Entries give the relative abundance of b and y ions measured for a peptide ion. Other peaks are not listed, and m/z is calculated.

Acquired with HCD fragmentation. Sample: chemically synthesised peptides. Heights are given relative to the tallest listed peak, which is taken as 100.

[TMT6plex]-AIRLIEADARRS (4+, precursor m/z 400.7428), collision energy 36
245.148 100 (y4(2+))
262.151 3 (y2)
285.700 7 (b3(2+))
301.207 14 (b1)
338.180 4 (y6(2+))
342.242 2 (b4(2+))
398.784 5 (b5(2+))
402.702 3 (y7(2+))
414.291 3 (b2)
446.940 1 (b10(3+))
459.244 3 (y8(2+))
463.305 12 (b6(2+))
498.824 5 (b7(2+))
515.786 3 (y9(2+))
556.337 37 (b8(2+))

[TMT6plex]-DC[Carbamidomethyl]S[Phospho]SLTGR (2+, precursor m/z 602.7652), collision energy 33
175.119 100 (y1)
232.140 36 (y2)
333.188 47 (y3)
345.197 89 (b1)
446.272 17 (y4)
505.228 22 (b2)
533.304 68 (y5)

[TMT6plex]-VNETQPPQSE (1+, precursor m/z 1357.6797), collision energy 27
329.239 1 (b1)
443.282 2 (b2)
460.204 2 (y4)
557.257 49 (y5)
572.324 6 (b3)
673.372 11 (b4)
685.315 2 (y6)
801.430 100 (b5)
898.483 10 (b6)
1029.448 1 (y9)
1123.594 10 (b8)
1210.627 9 (b9)

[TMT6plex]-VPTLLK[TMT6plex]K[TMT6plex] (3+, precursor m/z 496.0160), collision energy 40
329.239 58 (b1)
367.270 3 (y2(2+))
376.276 17 (y1)
423.812 5 (y3(2+))
426.291 1 (b2)
480.355 9 (y4(2+))
527.339 3 (b3)
530.878 8 (y5(2+))
555.886 2 (b6(2+))
579.405 100 (y6(2+))
640.423 4 (b4)
733.534 5 (y2)
753.507 3 (b5)
846.618 4 (y3)
959.702 2 (y4)
1060.749 2 (y5)
1157.802 3 (y6)

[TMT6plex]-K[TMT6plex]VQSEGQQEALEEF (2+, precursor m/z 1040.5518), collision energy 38
166.086 12 (y1)
295.129 1 (y2)
587.428 24 (b1)
608.359 48 (b7(2+))
672.388 70 (b8(2+))
686.497 12 (b2)
736.909 100 (b9(2+))
772.428 49 (b10(2+))
814.555 12 (b3)
828.970 5 (b11(2+))
893.491 3 (b12(2+))
901.587 4 (b4)
1030.630 9 (b5)
1087.651 6 (b6)
1215.710 10 (b7)
1343.768 3 (b8)
1472.811 2 (b9)
1543.848 1 (b10)

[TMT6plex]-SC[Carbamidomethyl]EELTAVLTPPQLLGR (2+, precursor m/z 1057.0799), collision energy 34
175.119 9 (y1)
232.140 7 (y2)
317.202 12 (b1)
345.224 6 (y3)
458.309 4 (y4)
477.233 10 (b2)
606.275 24 (b3)
683.420 7 (y6)
735.318 39 (b4)
780.473 100 (y7)
848.402 34 (b5)
881.520 33 (y8)
949.450 28 (b6)
994.604 35 (y9)
1020.487 42 (b7)
1093.673 23 (y10)
1119.555 43 (b8)
1164.710 25 (y11)
1232.639 33 (b9)
1265.758 28 (y12)
1333.687 40 (b10)
1378.842 18 (y13)
1507.884 10 (y14)
1636.927 5 (y15)
1796.958 3 (y16)